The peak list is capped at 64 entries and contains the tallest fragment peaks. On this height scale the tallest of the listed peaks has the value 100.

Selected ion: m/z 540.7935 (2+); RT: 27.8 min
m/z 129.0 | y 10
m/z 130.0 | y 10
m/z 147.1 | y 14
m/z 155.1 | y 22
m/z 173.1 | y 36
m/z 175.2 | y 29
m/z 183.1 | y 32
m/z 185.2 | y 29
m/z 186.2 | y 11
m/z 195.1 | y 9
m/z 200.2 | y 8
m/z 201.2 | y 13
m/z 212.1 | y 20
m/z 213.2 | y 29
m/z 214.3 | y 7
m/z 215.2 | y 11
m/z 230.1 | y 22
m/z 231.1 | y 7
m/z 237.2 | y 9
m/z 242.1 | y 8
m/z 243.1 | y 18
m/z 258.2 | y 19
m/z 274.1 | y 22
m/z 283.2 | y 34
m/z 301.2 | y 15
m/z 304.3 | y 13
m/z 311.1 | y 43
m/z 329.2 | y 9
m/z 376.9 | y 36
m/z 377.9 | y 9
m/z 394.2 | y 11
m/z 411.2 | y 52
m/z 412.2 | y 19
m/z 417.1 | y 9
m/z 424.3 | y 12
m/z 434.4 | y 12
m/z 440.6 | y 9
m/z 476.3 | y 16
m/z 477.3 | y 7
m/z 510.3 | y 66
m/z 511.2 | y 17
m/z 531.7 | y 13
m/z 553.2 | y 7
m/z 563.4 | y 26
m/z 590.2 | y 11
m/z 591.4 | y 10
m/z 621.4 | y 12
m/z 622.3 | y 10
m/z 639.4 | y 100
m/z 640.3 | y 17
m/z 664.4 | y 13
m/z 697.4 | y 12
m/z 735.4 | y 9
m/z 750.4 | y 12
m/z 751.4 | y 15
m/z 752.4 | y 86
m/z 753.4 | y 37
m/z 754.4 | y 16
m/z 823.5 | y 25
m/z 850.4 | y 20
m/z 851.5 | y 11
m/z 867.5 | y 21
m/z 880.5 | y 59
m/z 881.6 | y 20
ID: EAGALEVHVR - 99%
PTMs: none; Molecular formula: C46H77N15O15; Monoisotopic mass: 1079.5724 Da; Error: +0.1 ppm; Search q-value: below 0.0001; Protein: Amidophosphoribosyltransferase (purF, I7GEV3); Protein positions: 385-394; Order not fixed by the main ion series: none
Ions assigned: {"175.2": "y1", "274.1": "y2", "411.2": "y3", "510.3": "y4", "639.4": "y5", "752.4": "y6", "376.9": "y6^2+", "823.5": "y7", "880.5": "y8", "476.3": "y9^2+", "201.2": "b2", "258.2": "b3", "329.2": "b4", "735.4": "y6-NH3", "183.1": "b2-H2O", "311.1": "b4-H2O", "424.3": "b5-H2O", "553.2": "b6-H2O", "173.1": "a2", "230.1": "a3", "301.2": "a4", "531.7": "prec-H2O^2+", "412.2": "y3 iso1", "511.2": "y4 iso1", "640.3": "y5 iso1", "753.4": "y6 iso1", "881.6": "y8 iso1"}

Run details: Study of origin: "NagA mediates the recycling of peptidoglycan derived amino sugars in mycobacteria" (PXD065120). Source species: Mycolicibacterium smegmatis. The sample: material: whole cells; medium: Middlebrook 7H9; time: mid-exponential phase (OD600 0.8); genotype: nagA deletion mutant. The sample was digested using trypsin. Instrument used: Orbitrap Fusion. Expect fragment mass errors of up to 0.5 m/z.